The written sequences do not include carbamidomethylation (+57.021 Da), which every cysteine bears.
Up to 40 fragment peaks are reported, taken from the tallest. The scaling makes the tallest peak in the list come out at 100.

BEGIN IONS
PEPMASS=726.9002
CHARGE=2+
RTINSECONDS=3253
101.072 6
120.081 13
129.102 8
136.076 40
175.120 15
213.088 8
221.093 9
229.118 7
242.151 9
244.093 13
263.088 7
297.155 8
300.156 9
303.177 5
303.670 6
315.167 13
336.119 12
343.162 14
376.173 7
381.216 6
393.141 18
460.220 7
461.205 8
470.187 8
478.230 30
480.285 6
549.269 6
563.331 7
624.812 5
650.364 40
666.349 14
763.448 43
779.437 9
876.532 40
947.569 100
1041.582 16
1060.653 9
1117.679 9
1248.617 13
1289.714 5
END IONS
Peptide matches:
  YGDGLALLSFLQR: 99%
Monoisotopic mass: 1451.7773 Da; Precursor mass error: +5.9 ppm; Measured neutral mass: 1451.786 Da; Residues whose order the peaks leave open: F10-L11
Ions assigned:
y1: 175.120
y2: 303.177
y4: 563.331
y5: 650.364
y6: 763.448
y7: 876.532
y8: 947.569
y9: 1060.653
y10: 1117.679
y12: 1289.714
b2: 221.093
b3: 336.119
b4: 393.141
internal-LQ: 242.151
Imm-Q: 101.072
Imm-F: 120.081
Imm-Y: 136.076
Looks chimeric with: GADVVMMLLPDEQIADVYAK, 3+, precursor 726.70. Ions: b3 244.093, b4 343.162, y3 381.216, y4 480.285, y6 666.349, y11 1248.617

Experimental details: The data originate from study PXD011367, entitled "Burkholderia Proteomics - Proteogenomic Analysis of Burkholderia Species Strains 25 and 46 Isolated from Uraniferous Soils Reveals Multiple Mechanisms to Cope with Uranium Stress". Derived from Burkholderia sp. H5.7(2011). The sample: strain: SRS-46; genome: SAMN08567954; material: cells; treatment: untreated (no uranium); dose: 0 µM uranium; time: 1 day; medium: 4 M medium with 0.04% yeast extract. The digesting enzyme was trypsin. Tandem mass spectra were obtained on Q Exactive.